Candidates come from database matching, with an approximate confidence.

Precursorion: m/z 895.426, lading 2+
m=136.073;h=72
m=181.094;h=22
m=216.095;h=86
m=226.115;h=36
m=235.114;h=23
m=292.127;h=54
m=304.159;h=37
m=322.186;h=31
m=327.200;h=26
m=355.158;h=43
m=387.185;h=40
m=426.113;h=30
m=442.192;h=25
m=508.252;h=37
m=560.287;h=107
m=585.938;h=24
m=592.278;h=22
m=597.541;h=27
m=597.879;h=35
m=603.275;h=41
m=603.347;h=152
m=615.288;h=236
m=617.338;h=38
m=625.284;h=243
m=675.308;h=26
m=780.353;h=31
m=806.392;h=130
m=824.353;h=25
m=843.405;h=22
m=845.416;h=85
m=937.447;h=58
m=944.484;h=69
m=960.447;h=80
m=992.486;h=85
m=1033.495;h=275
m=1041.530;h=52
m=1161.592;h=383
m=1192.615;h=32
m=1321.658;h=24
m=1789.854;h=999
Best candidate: NEPQESISVSEADKEK
Probability correct: 0.90
Formula: C73H120N20O32
Calculated mass: 1788.8378 Da
Explained intensity: 36%
Residues whose order the peaks leave open: N1-Q4, S6-I7, S8-V9, S10-K16
Fragment ions: y(7) = 806.392 | y(9) = 992.486 | y(11) = 1192.615 | y(12) = 1321.658 | b(7)-H2O = 780.353 | a(2) = 216.095 | precursor = 1789.854

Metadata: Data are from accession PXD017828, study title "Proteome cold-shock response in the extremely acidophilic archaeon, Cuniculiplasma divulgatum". Biological source: Cuniculiplasma divulgatum. Experimental condition: strain: S5 (JCM 30642T); material: cells; medium: modified DSMZ medium 88. The digesting enzyme was trypsin.